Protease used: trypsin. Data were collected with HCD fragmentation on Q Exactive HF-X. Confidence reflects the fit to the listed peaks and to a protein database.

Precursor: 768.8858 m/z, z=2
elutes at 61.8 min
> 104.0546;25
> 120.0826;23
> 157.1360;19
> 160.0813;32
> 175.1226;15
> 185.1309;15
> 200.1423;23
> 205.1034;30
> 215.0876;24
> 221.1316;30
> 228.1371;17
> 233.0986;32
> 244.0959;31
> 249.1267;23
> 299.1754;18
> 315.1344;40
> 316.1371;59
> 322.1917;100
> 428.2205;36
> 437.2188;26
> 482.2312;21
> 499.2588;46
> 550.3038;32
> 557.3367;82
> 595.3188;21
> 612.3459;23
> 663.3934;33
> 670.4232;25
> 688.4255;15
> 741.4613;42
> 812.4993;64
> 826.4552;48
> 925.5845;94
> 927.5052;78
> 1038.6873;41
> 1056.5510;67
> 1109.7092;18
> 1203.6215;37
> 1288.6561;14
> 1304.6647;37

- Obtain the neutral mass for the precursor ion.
  The neutral mass is 1535.757 Da, from (m/z − 1.00728) × 2.

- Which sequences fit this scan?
  MTTFETYLIDFR (prob. 99%)

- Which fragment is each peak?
  104.0546 = Imm-M; 120.0826 = Imm-F; 175.1226 = y1; 205.1034 = a2; 215.0876 = b2-H2O; 221.1316 = internal TF-CO; 233.0986 = b2; 249.1267 = internal TF; 316.1371 = b3-H2O; 322.1917 = y2; 437.2188 = y3; 550.3038 = y4; 663.3934 = y5; 826.4552 = y6; 927.5052 = y7; 1056.5510 = y8; 1203.6215 = y9; 1304.6647 = y10
Probably mixed in: ALNEAIIAALPELAK [z=2] - 185.1309 = b2; 299.1754 = b3; 428.2205 = b4; 499.2588 = b5; 557.3367 = y5; 612.3459 = b6; 670.4232 = y6; 741.4613 = y7; 812.4993 = y8; 925.5845 = y9; 1109.7092 = y11